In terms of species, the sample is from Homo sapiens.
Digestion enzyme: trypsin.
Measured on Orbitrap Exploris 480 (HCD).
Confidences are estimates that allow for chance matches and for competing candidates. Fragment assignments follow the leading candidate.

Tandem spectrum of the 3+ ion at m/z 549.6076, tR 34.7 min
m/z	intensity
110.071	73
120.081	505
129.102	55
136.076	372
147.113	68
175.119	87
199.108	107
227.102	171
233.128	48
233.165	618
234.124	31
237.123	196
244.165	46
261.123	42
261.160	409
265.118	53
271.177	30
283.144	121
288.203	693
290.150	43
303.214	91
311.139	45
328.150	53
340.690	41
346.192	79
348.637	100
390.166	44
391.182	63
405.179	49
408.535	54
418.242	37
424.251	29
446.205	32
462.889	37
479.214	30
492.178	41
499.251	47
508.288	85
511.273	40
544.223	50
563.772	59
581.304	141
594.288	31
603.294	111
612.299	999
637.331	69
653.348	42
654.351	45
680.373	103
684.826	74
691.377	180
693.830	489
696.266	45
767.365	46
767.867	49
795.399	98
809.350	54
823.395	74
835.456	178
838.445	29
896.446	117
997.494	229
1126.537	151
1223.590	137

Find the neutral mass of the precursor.
1645.801 Da, i.e. (m/z − 1.00728) × 3.

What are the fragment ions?
120.081 imm F | 129.102 y1-H2O | 136.076 imm Y | 147.113 y1 | 199.108 internal PE-CO | 227.102 internal PE | 233.128 internal YP-CO | 233.165 a2 | 261.123 internal YP | 261.160 b2 | 283.144 internal FY-CO | 303.214 y2 | 311.139 internal FY | 328.150 internal PET | 340.690 y5²⁺ | 390.166 internal YPE | 408.535 y10³⁺ | 418.242 y3 | 462.889 y11³⁺ | 479.214 internal TDVY | 499.251 y8²⁺ | 544.223 internal PETTD | 563.772 y9²⁺ | 581.304 y4 | 603.294 y10-H2O²⁺ | 612.299 y10²⁺ | 680.373 y5 | 684.826 y11-H2O²⁺ | 693.830 y11²⁺ | 767.365 y12²⁺ | 767.867 y12²⁺ 13C | 795.399 y6 | 896.446 y7 | 997.494 y8 | 1126.537 y9 | 1223.590 y10

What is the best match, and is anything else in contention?
IFYPETTDVYDRK (0.99)